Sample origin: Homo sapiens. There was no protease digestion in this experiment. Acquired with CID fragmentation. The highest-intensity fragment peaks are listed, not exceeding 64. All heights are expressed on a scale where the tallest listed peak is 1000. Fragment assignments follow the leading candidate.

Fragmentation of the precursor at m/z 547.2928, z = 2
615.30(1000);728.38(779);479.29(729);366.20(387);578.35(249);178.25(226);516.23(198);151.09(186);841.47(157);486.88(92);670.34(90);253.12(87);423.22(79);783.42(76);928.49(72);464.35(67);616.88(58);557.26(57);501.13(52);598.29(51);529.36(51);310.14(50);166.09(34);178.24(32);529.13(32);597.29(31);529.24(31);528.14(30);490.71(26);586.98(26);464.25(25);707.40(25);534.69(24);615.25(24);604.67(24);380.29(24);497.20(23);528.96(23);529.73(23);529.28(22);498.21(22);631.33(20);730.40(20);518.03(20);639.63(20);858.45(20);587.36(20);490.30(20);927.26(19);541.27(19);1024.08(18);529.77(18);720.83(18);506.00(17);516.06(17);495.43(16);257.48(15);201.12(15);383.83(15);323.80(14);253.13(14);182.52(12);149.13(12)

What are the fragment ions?
166.09  y(1)
201.12  internal LS
253.12  y(2)
366.20  y(3)
479.29  y(4)
498.21  b(5)-H2O
516.23  b(5)
578.35  y(5)
597.29  b(6)-H2O
615.30  b(6)
707.40  y(6)
728.38  b(7)
841.47  b(8)
928.49  b(9)

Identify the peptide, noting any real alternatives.
GELSEVILSF - 0.99
Apparently also in the isolation window: AELDQLLSGF/2 at m/z 546.78, with y(3) 310.14, y(4) 423.22, b(5) 557.26, b(6) 670.34, b(7) 783.42